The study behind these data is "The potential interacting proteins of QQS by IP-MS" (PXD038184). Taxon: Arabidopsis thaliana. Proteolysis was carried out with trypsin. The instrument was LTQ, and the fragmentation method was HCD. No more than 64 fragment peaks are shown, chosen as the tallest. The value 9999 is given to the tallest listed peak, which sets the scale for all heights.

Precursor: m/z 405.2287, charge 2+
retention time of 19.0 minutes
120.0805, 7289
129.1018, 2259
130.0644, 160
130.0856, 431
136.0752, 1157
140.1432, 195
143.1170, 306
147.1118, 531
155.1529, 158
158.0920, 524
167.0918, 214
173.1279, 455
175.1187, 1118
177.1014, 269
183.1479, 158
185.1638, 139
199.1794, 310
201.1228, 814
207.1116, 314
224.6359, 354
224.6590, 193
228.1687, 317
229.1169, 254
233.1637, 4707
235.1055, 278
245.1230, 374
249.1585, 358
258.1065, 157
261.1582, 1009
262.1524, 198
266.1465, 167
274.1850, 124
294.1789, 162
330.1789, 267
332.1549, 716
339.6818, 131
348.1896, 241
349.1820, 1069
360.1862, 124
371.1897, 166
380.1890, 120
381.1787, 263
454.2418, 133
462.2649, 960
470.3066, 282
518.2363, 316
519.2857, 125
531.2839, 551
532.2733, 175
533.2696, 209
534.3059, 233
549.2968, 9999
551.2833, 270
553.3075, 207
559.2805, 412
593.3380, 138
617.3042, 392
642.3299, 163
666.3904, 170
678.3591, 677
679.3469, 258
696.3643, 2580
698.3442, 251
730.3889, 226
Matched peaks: 175.12: y1, 262.15: y2, 349.18: y3, 462.26: y4, 549.30: y5, 696.36: y6, 261.16: b2, 348.19: b3, 158.09: y1-17, 245.12: y2-17, 332.15: y3-17, 531.28: y5-18, 532.27: y5-17, 266.15: y5-18^2, 678.36: y6-18, 339.68: y6-18^2, 330.18: b3-18, 233.16: a2, 173.13: int(SI-28), 201.12: int(SI), 207.11: int(FS-28), 235.11: int(FS), 120.08: immonium F
Best candidate: LFSISSR
Conf.: secure, 99%
Also possible: n/a
Chemical formula: C36H60N10O11
Calculated monoisotopic mass: 808.4443 Da
Mass error: -1.8 ppm
Cleavages seen: 6 of 6
Neutral mass: 808.443 Da